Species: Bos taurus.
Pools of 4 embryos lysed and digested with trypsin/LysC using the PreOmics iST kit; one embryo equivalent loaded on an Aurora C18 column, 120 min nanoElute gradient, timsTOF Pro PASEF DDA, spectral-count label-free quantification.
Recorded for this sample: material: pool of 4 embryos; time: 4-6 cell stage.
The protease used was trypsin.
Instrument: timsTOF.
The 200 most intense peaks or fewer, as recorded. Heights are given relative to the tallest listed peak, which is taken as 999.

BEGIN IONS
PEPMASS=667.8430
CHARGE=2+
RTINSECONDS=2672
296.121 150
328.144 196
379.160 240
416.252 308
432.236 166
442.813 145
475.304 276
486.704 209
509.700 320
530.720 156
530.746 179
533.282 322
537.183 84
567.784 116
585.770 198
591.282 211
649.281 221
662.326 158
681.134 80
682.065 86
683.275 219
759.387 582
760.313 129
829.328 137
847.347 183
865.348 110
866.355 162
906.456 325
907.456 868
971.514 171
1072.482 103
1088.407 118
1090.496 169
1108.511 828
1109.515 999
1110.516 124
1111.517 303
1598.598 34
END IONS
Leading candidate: LISDFPETTSPK (fairly confident)
PTMs: none
Chemical formula: C60H95N13O21
Theoretical neutral mass: 1333.6765 Da
Error: -3.8 ppm
Bonds covered: 4 of 11
Measured neutral mass: 1333.671 Da
Peak labels:
ion	m/z
y6+	662.33
y7+	759.39
y8+	906.46
y10-H2O+	1090.50
y10+	1108.51
y10+ 13C	1109.52
y10+ 13C2	1110.52